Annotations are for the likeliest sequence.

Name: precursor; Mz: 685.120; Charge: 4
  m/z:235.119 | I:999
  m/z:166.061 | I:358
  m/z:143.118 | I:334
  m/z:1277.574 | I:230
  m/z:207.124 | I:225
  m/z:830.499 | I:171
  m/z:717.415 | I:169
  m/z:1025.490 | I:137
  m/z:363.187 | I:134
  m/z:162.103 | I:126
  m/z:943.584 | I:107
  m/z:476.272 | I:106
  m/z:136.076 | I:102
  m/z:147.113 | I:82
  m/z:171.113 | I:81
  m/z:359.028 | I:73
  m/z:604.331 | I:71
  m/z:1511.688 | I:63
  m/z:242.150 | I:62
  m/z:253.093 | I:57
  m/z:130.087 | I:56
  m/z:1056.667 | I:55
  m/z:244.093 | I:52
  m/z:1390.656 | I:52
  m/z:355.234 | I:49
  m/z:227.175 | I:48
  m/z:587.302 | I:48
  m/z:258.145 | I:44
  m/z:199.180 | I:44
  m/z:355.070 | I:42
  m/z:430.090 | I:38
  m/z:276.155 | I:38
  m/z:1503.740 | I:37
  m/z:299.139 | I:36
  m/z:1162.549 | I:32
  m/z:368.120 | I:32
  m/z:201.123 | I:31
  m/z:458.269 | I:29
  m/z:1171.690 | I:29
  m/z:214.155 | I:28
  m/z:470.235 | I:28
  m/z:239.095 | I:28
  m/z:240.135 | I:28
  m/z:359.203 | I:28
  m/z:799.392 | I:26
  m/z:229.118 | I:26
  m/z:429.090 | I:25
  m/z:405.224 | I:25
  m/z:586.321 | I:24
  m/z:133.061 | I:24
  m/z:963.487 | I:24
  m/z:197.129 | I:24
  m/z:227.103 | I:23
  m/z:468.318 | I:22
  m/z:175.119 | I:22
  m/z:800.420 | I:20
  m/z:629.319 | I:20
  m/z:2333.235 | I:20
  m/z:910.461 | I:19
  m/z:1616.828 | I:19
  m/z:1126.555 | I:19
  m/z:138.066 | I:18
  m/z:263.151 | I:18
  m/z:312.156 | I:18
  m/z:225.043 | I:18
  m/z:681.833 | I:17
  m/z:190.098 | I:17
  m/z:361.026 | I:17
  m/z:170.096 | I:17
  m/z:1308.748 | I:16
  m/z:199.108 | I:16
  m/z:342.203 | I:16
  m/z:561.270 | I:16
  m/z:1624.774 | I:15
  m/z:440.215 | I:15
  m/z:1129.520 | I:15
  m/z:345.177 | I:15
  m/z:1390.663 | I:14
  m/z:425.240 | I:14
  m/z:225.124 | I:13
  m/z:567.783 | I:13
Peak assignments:
147.113,y1
276.155,y2
363.187,y3
476.272,y4
604.331,y5
717.415,y6
830.499,y7
943.584,y8
1056.667,y9
1171.690,y10
1308.748,y11
2333.235,y20
171.113,b2
405.224,b4
561.270,b15^3
130.087,y1-NH3
258.145,y2-H2O
345.177,y3-H2O
586.321,y5-H2O
587.302,y5-NH3
143.118,a2
342.203,int. DLL
355.234,int. LLQ
368.120,int. DHD
468.318,int. LLLQ
470.235,int. PESR
What it could be:
1. AVPHPESRPETIDHDLLLLQLSEK | 99%
PTMs: none | Calculated mass: 2736.4446 Da | Intensity explained: 34% | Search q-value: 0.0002 | From protein: Complement factor D (A0A3Q2LBP6) | Taxon: Equus caballus

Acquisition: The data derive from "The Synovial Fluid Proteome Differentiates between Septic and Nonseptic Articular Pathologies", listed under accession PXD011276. The origin of the sample is Equus caballus. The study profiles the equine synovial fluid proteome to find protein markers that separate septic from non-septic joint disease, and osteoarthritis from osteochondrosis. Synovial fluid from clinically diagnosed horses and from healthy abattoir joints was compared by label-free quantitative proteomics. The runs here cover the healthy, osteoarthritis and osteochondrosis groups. Sample details: material: synovial fluid; health: osteoarthritis; extract: ProteoMiner low-abundance protein enrichment, on-bead tryptic digest. The sample was digested using trypsin. The measurements were made on Q Exactive.